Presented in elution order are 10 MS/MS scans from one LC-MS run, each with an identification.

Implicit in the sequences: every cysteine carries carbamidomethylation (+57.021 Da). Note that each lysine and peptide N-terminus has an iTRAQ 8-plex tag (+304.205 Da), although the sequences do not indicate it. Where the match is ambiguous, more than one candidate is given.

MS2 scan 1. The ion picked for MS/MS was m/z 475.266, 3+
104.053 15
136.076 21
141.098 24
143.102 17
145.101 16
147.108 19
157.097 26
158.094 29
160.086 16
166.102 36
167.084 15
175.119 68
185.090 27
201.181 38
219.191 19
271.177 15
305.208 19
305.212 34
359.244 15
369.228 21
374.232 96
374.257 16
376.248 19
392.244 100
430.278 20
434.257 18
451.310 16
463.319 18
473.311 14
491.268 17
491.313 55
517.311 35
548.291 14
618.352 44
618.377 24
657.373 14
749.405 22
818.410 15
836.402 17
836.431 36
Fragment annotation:
104.053 imm. M
158.094 y1-NH3
175.119 y1
271.177 y2-NH3
305.212 intact tag
359.244 y3
392.244 b1
430.278 y4
463.319 a2
491.313 b2
517.311 y5
618.352 y6
749.405 y7
818.410 y8-H2O
836.431 y8
Leading candidate: SVPSMTSAALR (confidence 99%)

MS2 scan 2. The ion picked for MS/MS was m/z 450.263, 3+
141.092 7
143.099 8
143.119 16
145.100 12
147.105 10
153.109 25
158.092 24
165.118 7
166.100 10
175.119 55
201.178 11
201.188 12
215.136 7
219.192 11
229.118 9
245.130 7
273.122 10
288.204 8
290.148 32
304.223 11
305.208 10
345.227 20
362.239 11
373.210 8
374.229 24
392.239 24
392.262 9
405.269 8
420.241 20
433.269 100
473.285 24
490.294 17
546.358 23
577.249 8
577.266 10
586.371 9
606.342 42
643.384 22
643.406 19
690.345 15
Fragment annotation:
158.092 y1-NH3
175.119 y1
273.122 y2-NH3
290.148 y2
433.269 b1
546.358 b2
577.266 y5
690.345 y6
Leading candidate: QLLLTADDR (confidence 99%)

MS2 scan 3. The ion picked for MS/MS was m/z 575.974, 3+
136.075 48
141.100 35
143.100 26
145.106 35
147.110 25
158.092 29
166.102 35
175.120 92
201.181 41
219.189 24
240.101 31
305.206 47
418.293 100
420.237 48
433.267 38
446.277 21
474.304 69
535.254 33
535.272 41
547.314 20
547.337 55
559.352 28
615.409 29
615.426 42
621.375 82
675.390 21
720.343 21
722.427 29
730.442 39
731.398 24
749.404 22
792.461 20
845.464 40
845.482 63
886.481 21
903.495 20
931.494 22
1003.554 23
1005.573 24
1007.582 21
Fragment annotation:
136.075 imm. Y
158.092 y1-NH3
175.120 y1
433.267 b1
446.277 y4
559.352 y5
722.427 y6
Leading candidate: QQQDEAYLASLR (confidence 90%)

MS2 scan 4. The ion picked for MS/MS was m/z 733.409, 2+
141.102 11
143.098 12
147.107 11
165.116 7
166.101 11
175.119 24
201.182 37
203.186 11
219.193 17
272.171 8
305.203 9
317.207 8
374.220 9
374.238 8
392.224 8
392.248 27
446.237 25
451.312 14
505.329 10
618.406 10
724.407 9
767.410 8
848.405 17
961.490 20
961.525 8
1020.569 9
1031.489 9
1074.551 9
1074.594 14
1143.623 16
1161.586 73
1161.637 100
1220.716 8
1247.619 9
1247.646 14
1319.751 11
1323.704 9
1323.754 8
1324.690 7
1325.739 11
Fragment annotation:
175.119 y1
392.248 b1
446.237 y4
505.329 b2
618.406 b3
724.407 p-H2O(2+)
848.405 y8
961.490 y9
1020.569 b7
1074.594 y10
Leading candidate: SILSISDEAAR (confidence 99%)

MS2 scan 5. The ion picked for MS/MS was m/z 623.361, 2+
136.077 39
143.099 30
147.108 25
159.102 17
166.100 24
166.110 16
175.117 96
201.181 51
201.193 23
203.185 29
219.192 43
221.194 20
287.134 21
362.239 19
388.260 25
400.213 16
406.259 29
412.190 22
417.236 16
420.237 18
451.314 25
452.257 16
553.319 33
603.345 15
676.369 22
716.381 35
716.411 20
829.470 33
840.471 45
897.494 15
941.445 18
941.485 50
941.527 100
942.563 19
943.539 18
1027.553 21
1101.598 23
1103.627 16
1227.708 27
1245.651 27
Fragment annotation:
136.077 imm. Y
175.117 y1
287.134 y2-NH3
400.213 y3-NH3
406.259 b1
417.236 y3
553.319 b2
676.369 y5-NH3
716.381 b3
829.470 b4
840.471 y6
942.563 b5
Leading candidate: TFYIIER (confidence 99%)

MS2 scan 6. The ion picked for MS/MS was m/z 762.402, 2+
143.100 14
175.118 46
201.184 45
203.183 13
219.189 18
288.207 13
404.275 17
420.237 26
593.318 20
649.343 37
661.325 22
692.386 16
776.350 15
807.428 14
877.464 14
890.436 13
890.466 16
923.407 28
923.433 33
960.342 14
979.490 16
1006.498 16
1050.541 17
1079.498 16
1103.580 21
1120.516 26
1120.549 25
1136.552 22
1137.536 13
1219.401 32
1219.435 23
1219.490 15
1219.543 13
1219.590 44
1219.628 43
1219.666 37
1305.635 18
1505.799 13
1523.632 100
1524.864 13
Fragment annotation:
175.118 y1
288.207 y2
404.275 b1
1006.498 y8
1120.516 y9
1219.590 b8-NH3
Leading candidate: VNEDTMELLR (confidence 90%)

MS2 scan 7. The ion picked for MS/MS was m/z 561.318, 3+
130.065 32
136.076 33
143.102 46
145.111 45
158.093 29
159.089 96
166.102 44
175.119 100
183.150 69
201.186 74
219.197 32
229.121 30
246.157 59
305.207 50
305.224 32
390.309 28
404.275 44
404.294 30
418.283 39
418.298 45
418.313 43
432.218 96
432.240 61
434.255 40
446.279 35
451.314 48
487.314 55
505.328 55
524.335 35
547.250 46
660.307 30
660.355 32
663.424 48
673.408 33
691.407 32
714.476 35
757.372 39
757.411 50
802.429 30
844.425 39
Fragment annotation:
158.093 y1-NH3
175.119 y1
404.275 b1
446.279 y4
673.408 y6
802.429 y7
Leading candidate: VISFEEQVASIR (confidence 90%)

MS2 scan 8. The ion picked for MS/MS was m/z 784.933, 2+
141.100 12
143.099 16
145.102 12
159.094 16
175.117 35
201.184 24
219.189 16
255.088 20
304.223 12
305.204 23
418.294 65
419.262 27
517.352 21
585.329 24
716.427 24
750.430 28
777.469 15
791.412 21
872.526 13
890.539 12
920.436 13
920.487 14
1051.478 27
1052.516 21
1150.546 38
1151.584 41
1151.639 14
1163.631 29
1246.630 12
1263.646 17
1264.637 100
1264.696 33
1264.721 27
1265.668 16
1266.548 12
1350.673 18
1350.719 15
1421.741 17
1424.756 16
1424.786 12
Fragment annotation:
175.117 y1
418.294 b1
517.352 b2
791.412 y7
872.526 b5-H2O
890.539 b5
920.436 y8
1051.478 y9
1150.546 y10
1163.631 b8
Leading candidate: LVMELSGEMVR picked at isotope +1 (confidence 90%)

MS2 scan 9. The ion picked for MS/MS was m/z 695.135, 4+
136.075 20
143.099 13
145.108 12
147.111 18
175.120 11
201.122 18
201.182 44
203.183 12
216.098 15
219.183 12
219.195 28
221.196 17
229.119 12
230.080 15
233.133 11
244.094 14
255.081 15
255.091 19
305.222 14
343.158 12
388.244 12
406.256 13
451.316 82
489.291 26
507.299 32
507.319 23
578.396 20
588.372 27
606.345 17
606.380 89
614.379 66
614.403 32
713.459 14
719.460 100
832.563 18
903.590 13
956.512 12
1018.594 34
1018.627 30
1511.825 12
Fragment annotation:
136.075 imm. Y
201.122 int. TV
216.098 int. NT
229.119 int. DI
244.094 int. NE
343.158 int. DIN
406.256 b1
451.316 y1
489.291 b2-H2O
507.299 b2
588.372 b3-H2O
606.380 b3
614.379 y2
713.459 y3
719.460 b4
903.590 b6
1018.594 b7
Leading candidate: TTVLLADINDFNTVNEVYK (confidence 99%)

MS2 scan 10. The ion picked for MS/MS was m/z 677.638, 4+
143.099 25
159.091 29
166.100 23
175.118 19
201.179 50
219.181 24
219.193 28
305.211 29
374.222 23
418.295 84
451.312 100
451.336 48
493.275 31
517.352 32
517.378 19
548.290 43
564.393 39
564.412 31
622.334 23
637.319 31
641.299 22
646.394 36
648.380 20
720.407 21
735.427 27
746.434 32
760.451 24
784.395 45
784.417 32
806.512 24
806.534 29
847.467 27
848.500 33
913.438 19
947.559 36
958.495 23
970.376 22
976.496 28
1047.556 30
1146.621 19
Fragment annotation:
305.211 intact tag
418.295 b1
451.312 y1
517.352 b2
564.393 y2
646.394 b3
760.451 b4
806.534 y4
847.467 b5
958.495 b6-H2O
1047.556 b7
1146.621 b8
Leading candidate: IVENSEAVTEILNNAELLK (confidence 90%)

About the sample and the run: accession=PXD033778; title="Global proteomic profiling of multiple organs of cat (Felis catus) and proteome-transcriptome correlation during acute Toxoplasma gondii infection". The sample is from Felis catus. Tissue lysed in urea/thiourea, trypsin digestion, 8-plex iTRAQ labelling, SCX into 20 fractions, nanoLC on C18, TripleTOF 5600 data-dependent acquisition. The peptides come from proteins digested with trypsin. Instrument used: TripleTOF 5600.